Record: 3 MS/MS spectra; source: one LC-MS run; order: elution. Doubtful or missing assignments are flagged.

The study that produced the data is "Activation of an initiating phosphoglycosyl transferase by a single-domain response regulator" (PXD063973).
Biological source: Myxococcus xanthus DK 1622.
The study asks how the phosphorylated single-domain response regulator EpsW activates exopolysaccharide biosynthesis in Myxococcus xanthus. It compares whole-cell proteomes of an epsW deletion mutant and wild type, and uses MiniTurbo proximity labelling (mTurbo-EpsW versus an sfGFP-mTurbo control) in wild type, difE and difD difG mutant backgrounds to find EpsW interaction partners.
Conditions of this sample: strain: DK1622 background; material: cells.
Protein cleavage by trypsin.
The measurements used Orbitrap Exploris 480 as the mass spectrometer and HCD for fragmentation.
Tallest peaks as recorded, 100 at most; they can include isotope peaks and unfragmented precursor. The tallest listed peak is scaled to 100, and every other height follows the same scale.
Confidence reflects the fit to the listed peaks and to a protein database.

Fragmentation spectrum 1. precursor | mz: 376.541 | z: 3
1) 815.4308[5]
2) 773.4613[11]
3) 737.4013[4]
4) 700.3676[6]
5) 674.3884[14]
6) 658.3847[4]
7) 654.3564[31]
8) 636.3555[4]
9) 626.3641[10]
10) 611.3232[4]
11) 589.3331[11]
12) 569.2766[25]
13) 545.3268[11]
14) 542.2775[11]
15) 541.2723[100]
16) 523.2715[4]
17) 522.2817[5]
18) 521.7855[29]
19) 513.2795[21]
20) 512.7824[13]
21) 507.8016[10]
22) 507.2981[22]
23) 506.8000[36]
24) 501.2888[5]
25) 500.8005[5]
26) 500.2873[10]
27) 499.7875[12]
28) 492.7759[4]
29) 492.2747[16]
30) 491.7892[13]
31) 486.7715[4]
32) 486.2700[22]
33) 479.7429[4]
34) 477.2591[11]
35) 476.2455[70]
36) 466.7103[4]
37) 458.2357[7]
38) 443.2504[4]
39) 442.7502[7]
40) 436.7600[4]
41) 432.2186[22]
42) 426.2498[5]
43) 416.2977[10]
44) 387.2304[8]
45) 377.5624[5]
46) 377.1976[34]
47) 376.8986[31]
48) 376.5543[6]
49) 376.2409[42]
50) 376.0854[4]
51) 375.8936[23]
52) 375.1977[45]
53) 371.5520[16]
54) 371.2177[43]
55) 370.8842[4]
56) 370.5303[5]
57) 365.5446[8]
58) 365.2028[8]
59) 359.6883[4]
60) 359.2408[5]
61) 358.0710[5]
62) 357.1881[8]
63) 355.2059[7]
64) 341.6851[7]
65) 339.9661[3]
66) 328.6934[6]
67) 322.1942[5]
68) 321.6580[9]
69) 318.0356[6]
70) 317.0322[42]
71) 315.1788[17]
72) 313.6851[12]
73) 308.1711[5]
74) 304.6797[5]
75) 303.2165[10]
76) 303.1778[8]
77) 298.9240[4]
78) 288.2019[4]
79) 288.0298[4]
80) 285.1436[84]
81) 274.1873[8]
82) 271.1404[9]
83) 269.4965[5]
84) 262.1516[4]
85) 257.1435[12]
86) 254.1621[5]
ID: EDPKALDALR
Confidence in the match: weak, 40%
Peak assignments:
| m/z | ion |
|---|---|
| 271.14 | b5++ |
| 288.20 | y2 |
| 359.24 | y3 |
| 370.53 | precursor-H2O+++ |
| 477.26 | b9++ |
| 499.79 | y9++ |
| 500.29 | y9++ iso1 |
| 541.27 | b5 |
| 542.28 | b5 iso1 |
| 654.36 | b6 |
| 658.38 | y6 |
Further peaks fit a co-eluting peptide: SARPELTEAR [z=3] - b3 315.18, y3 375.20, y4 476.25, y5 589.33, y7 815.43

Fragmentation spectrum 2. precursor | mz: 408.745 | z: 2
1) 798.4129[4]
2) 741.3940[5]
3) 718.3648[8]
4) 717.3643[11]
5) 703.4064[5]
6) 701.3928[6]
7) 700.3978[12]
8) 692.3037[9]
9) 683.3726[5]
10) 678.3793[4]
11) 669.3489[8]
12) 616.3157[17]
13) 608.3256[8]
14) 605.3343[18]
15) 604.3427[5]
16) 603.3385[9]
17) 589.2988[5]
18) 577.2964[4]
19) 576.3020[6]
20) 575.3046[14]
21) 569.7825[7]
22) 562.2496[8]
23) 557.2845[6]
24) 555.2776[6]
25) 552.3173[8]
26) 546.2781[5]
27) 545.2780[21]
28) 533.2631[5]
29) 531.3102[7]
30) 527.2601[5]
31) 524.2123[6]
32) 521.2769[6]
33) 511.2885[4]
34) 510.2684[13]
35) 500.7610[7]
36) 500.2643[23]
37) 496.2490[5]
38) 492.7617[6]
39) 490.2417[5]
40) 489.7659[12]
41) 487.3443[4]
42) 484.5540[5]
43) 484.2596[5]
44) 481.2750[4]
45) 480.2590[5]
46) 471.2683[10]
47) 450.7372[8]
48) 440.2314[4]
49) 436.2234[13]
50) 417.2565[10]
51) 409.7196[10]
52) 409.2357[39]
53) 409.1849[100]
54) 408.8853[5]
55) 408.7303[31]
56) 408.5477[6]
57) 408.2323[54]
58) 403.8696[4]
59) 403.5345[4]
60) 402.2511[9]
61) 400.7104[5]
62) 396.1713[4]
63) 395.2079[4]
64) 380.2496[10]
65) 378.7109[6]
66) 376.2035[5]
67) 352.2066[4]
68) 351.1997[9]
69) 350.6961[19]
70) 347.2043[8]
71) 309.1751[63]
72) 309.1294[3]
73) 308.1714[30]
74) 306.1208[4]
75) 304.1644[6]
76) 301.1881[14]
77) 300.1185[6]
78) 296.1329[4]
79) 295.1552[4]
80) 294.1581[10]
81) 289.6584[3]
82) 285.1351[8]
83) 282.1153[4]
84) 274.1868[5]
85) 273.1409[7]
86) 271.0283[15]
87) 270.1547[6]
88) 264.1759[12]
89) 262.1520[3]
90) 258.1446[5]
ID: not identified

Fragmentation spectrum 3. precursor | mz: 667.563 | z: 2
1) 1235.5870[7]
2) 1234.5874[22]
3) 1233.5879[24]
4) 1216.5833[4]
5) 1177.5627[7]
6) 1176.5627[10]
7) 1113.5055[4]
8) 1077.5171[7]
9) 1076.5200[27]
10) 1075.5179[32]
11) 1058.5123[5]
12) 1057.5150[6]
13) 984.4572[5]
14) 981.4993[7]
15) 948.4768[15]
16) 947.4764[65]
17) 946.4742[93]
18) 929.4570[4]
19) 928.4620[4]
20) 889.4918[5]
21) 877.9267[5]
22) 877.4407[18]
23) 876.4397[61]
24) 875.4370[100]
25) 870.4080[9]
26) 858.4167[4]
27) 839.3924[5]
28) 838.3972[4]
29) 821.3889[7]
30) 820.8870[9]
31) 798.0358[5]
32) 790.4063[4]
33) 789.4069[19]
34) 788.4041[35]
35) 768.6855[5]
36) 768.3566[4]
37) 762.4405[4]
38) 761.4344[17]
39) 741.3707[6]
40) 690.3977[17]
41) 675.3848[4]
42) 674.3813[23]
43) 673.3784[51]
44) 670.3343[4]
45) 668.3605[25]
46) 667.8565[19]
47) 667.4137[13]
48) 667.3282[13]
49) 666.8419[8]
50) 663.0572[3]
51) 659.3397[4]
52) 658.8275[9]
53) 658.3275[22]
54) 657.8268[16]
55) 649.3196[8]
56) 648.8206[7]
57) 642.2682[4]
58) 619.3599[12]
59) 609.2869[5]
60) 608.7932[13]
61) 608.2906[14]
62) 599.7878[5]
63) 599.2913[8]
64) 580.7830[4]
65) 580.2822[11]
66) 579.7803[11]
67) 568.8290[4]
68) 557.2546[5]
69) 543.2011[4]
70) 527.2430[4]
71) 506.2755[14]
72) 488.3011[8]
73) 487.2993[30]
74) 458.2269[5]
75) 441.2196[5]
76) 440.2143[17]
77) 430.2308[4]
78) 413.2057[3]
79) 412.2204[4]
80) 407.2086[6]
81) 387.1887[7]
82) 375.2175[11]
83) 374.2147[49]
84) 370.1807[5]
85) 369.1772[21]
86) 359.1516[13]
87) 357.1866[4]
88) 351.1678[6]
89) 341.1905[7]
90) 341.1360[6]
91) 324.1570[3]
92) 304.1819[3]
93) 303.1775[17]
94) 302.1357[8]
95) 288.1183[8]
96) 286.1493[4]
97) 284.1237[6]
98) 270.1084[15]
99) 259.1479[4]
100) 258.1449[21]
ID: unassigned
Part of the spectrum fits: VGTEASDWLAQR [z=2] - b3 258.14, y2 303.18, y3 374.21, b4 387.19, b5 458.23, y4 487.30, y5 673.38, y6 788.40, y7 875.44, y8 946.47, y9 1075.52, y10 1176.56, y11 1233.59